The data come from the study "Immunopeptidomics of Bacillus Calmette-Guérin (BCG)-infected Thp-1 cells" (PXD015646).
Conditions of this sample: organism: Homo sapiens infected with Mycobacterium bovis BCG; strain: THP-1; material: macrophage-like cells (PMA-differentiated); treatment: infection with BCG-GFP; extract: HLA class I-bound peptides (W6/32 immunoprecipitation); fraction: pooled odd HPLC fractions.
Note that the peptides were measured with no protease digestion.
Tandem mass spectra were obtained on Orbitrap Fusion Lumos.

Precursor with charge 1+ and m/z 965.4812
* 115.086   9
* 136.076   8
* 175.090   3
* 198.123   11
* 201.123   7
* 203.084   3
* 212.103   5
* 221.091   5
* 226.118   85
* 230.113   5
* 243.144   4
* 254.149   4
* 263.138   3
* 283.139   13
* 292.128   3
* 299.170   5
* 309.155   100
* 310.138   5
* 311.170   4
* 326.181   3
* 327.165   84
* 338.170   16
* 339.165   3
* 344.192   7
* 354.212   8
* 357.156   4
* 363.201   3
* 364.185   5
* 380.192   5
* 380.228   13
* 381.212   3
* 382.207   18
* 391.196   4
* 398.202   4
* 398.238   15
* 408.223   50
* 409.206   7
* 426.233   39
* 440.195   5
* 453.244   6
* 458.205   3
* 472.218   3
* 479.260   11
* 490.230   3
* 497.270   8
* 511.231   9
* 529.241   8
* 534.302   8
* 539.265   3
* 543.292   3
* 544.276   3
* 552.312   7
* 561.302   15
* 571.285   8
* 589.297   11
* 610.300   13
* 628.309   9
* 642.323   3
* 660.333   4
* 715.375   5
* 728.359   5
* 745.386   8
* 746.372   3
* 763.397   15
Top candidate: AMPQTVYGV [fairly confident]
PTMs: none; Calculated monoisotopic mass: 964.4688 Da; Error: +5.3 ppm; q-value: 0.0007; Stretches of unproven order: A1-M2, P3-T5, Y7-V9
Peaks accounted for:
136.076  immonium Y
175.090  a2
203.084  b2
338.170  y3
511.231  b5-H2O
529.241  b5
610.300  b6-H2O
628.309  b6
745.386  y7-H2O
746.372  y7-NH3
763.397  y7